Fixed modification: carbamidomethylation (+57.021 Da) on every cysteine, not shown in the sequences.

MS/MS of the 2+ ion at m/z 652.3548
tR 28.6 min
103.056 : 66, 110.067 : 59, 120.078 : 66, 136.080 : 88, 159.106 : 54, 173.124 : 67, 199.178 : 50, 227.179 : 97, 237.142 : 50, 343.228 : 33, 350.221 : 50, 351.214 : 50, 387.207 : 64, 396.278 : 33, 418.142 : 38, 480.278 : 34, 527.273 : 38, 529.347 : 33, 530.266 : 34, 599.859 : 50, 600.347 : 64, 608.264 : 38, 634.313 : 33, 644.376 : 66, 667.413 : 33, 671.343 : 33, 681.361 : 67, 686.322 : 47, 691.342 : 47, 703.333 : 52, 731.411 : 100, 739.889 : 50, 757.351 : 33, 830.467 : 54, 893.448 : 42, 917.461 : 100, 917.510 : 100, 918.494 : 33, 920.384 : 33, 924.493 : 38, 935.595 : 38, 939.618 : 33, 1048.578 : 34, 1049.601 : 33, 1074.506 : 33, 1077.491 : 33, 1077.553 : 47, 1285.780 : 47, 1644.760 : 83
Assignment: LLCSVSDLAGLR (secure, 99%)
Calculated monoisotopic mass: 1302.6966 Da
Intensity explained: 27%
Backbone bonds with an ion: 6 of 11
Protein match: Polysaccharide biosynthesis domain-containing protein (T265_06729, A0A074ZRE8)
Residues: 33-44
Protein's organism: Opisthorchis viverrini
Order taken from the database: L8-R12
Explained peaks:
103.056 : 66 <none>, 110.067 : 59 <none>, 120.078 : 66 <none>, 136.080 : 88 <none>, 159.106 : 54 <none>, 173.124 : 67 <none>, 199.178 : 50 <a2>, 227.179 : 97 <b2>, 237.142 : 50 <none>, 343.228 : 33 <none>, 350.221 : 50 <none>, 351.214 : 50 <none>, 387.207 : 64 <b3>, 396.278 : 33 <none>, 418.142 : 38 <none>, 480.278 : 34 <none>, 527.273 : 38 <none>, 529.347 : 33 <y5>, 530.266 : 34 <y10-H2O^2+>, 599.859 : 50 <none>, 600.347 : 64 <none>, 608.264 : 38 <none>, 634.313 : 33 <none>, 644.376 : 66 <y6>, 667.413 : 33 <none>, 671.343 : 33 <none>, 681.361 : 67 <none>, 686.322 : 47 <none>, 691.342 : 47 <none>, 703.333 : 52 <none>, 731.411 : 100 <y7>, 739.889 : 50 <none>, 757.351 : 33 <b7-H2O>, 830.467 : 54 <y8>, 893.448 : 42 <none>, 917.461 : 100 <none>, 917.510 : 100 <y9>, 918.494 : 33 <none>, 920.384 : 33 <none>, 924.493 : 38 <none>, 935.595 : 38 <none>, 939.618 : 33 <none>, 1048.578 : 34 <none>, 1049.601 : 33 <none>, 1074.506 : 33 <none>, 1077.491 : 33 <none>, 1077.553 : 47 <y10>, 1285.780 : 47 <none>, 1644.760 : 83 <none>

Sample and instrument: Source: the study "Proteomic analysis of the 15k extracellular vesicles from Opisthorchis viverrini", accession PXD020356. Origin (species): Opisthorchis viverrini. The study characterises the proteome of the larger extracellular vesicles (microvesicles pelleting at 15,000 g) released by the liver fluke Opisthorchis viverrini. Vesicles were split into surface-exposed peptides, luminal cargo and membrane-associated proteins, and each fraction was analysed by LC-MS/MS. Sample details: material: extracellular vesicles pelleting at 15,000 g (microvesicles); extract: EV cargo (luminal) proteins. Digestion: trypsin. MS used: TripleTOF 6600.